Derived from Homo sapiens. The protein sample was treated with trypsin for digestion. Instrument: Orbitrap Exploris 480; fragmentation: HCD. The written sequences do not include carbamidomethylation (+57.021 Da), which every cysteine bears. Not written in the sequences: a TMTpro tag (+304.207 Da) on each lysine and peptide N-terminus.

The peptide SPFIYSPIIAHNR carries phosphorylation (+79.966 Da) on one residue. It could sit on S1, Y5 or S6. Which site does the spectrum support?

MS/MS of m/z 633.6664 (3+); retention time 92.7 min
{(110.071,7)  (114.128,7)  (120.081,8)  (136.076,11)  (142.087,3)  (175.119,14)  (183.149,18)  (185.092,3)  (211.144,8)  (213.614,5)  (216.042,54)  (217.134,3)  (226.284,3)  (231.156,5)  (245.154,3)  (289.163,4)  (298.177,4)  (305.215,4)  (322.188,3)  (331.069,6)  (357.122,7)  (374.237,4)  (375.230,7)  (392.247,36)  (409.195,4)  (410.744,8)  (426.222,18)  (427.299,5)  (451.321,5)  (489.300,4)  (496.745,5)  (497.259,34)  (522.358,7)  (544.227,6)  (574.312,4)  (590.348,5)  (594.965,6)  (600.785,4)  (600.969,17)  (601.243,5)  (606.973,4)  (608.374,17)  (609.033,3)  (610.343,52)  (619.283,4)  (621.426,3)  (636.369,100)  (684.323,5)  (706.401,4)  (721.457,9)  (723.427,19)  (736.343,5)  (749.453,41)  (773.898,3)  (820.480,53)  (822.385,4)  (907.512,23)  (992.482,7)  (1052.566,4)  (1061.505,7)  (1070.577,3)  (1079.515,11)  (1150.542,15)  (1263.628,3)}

Supporting ion data: y8 at 907.512 and b5 at 992.482. Fit: Y5, not S6. Y5 accounts for b1 at 392.247, b3 at 636.369 and b4 at 749.453, which S1 cannot do. The site of modification is Y5; the peptide is SPFIY[Phospho]SPIIAHNR.

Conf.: 99%
Fragment annotation: 110.071 (imm H) | 120.081 (imm F) | 136.076 (imm Y) | 175.119 (y1) | 183.149 (internal-PI-CO) | 185.092 (internal-SP) | 211.144 (internal-PI) | 213.614 (y3²⁺) | 216.042 (imm Y(ph)) | 289.163 (y2) | 298.177 (internal-SPI) | 305.215 (intact tag) | 322.188 (internal-IAH) | 331.069 (internal-Y[Phospho]S) | 357.122 (internal-IY[Phospho]) | 392.247 (b1) | 409.195 (y3-NH3) | 410.744 (y7²⁺) | 426.222 (y3) | 489.300 (b2) | 497.259 (y4) | 601.243 (internal-PFIY[Phospho]) | 608.374 (a3) | 610.343 (y5) | 636.369 (b3) | 706.401 (y6-NH3) | 721.457 (a4) | 723.427 (y6) | 749.453 (b4) | 820.480 (y7) | 907.512 (y8) | 992.482 (b5) | 1061.505 (b6-H2O) | 1079.515 (b6) | 1150.542 (y9) | 1263.628 (y10)